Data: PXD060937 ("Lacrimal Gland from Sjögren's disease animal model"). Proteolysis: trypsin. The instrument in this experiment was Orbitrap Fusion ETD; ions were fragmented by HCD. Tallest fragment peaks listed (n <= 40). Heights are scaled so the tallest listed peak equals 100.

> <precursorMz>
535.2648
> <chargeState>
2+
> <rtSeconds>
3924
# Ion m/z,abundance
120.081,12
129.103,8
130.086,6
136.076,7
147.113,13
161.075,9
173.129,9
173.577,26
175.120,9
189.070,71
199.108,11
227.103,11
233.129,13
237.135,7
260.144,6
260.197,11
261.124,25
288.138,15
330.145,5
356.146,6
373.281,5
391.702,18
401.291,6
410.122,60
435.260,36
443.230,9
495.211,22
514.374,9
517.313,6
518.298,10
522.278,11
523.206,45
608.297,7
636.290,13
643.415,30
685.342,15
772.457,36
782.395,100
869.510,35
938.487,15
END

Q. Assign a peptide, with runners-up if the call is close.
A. MGVPYC(+45.99)IIK
Conf.: firm

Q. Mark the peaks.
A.
| m/z | ion |
|---|---|
| 129.103 | y1-H2O |
| 130.086 | y1-NH3 |
| 136.076 | Imm-Y |
| 147.113 | y1 |
| 161.075 | a2 |
| 189.070 | b2 |
| 260.144 | a3 |
| 260.197 | y2 |
| 288.138 | b3 |
| 373.281 | y3 |
| 391.702 | y6++ |
| 410.122 | int PYC(+45.99) |
| 522.278 | y4 |
| 523.206 | int PYC(+45.99)I |
| 636.290 | int PYC(+45.99)II |
| 685.342 | y5 |
| 782.395 | y6 |
| 938.487 | y8 |
Further peaks fit a co-eluting peptide: LSPEELLLR (2+, m/z 535.32): y1 175.120, y3 401.291, y4 514.374, y5 643.415, y6 772.457, y7 869.510